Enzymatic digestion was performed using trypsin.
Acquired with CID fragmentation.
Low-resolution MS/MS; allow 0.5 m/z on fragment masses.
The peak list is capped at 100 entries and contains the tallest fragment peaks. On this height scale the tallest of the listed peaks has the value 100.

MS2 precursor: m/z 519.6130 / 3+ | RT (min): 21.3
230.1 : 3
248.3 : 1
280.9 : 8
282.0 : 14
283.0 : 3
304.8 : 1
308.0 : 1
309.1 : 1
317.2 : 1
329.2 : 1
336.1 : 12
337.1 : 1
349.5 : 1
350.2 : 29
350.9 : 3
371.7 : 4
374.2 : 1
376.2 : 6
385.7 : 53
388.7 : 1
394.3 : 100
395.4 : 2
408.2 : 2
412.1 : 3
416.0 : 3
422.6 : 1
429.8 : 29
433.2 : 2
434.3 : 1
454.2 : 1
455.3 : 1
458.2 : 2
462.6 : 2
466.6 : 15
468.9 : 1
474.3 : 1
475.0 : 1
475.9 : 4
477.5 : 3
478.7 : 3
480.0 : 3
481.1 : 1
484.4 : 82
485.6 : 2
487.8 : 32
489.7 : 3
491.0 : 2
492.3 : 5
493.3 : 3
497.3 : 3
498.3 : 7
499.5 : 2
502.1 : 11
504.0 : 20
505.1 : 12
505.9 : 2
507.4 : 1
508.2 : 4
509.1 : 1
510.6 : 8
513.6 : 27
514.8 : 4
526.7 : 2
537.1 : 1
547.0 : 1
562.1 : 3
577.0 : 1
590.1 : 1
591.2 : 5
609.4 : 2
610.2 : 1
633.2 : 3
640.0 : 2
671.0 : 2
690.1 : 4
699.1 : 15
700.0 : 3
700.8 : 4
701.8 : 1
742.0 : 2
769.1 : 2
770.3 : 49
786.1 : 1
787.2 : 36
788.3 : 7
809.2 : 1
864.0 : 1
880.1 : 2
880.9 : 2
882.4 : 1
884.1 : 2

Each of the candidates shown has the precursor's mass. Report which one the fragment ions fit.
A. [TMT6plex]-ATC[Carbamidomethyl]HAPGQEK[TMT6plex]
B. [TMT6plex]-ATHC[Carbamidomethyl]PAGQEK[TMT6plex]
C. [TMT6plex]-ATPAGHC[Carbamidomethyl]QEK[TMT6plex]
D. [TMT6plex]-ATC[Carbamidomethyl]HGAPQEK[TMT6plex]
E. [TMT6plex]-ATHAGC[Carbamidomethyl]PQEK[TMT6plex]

Option A: [TMT6plex]-ATC[Carbamidomethyl]HAPGQEK[TMT6plex]. The counts of b and y ions that match are 18 for A, 12 for B, 8 for C, 12 for D and 9 for E.

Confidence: firm, 99%
Annotated peaks: y1 = 376.2, y3 = 633.2, y4 = 690.1, y5 = 787.2, y5++ = 394.3, y6++ = 429.8, b3 = 562.1, b4 = 699.1, b4++ = 350.2, b5 = 770.3, b5++ = 385.7, b7++ = 462.6, b9++ = 591.2, parent-H2O+++ = 513.6, b4 M+1 = 700.0, y5 M+1 = 788.3